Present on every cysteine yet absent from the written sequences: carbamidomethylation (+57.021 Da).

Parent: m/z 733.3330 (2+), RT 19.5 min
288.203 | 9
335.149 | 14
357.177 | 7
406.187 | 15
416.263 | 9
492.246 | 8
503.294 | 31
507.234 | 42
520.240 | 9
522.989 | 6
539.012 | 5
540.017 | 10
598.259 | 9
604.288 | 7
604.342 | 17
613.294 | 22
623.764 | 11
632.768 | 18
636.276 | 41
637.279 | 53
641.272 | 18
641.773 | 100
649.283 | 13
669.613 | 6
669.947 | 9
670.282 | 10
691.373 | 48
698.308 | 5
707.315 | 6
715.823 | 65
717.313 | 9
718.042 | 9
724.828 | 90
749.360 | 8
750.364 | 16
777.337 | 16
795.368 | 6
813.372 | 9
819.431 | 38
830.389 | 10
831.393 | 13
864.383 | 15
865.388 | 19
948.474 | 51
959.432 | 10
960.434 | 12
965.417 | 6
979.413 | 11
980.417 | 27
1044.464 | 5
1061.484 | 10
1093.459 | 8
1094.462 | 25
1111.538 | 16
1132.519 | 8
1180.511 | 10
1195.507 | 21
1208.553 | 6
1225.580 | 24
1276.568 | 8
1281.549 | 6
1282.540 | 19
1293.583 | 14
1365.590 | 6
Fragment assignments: 335.149 is y2, 406.187 is y3, 507.234 is y4, 636.276 is y5, 749.360 is y6, 864.383 is y7, 979.413 is y8, 1093.459 is y9, 641.272 is y11++, 830.389 is b8, 959.432 is b9, 960.434 is b9 isotope
Suggested sequence: ALSTNDDIETACR
Conf.: 99%
Lower-ranked matches: none
PTMs: only the fixed ones; Molecular formula: C57H96N18O25S; Theoretical neutral mass: 1464.6515 Da; Explained intensity: 17%; Bonds covered: 9 of 12; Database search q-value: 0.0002; Precursor neutral mass: 1464.651 Da

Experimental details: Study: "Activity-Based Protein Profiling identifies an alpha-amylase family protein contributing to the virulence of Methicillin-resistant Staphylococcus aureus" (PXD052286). Species sampled: Staphylococcus aureus. The sample: strain: USA300 JE2; material: cells; medium: tryptic soy agar with 100 mM MgCl2; time: 24 h growth; extract: streptavidin enrichment of probe-labelled proteins. Protein digestion was performed with trypsin. The instrument was LTQ Orbitrap, and the fragmentation method was CID.